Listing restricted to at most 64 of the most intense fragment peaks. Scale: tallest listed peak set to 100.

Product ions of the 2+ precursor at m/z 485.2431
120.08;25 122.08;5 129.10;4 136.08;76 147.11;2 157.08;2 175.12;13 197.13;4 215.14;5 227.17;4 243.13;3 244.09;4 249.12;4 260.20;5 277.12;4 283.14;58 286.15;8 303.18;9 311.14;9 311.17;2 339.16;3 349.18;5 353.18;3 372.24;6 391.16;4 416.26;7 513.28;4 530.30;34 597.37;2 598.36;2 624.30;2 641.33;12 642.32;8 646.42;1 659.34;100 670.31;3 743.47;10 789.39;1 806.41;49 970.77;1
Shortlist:
#1 YFENIQR: 0.99
Calculated monoisotopic mass: 968.4716 Da; Mass error: +0.1 ppm; Backbone bonds with an ion: 6 of 6; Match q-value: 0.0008
Fragment ions:
mz,ion
120.08,immonium F
136.08,immonium Y
175.12,y1
244.09,internal EN
249.12,internal FE-CO
277.12,internal FE
283.14,a2
286.15,y2-NH3
303.18,y2
311.14,b2
391.16,internal FEN
416.26,y3
513.28,y4-NH3
530.30,y4
641.33,y5-H2O
642.32,y5-NH3
659.34,y5
789.39,y6-NH3
806.41,y6

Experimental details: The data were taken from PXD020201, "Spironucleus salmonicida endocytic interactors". Organism(s): Spironucleus salmonicida. The sample: extract: native anti-HA co-immunoprecipitation eluate. Digestion was done with trypsin. The peptides were measured on Orbitrap Fusion Lumos.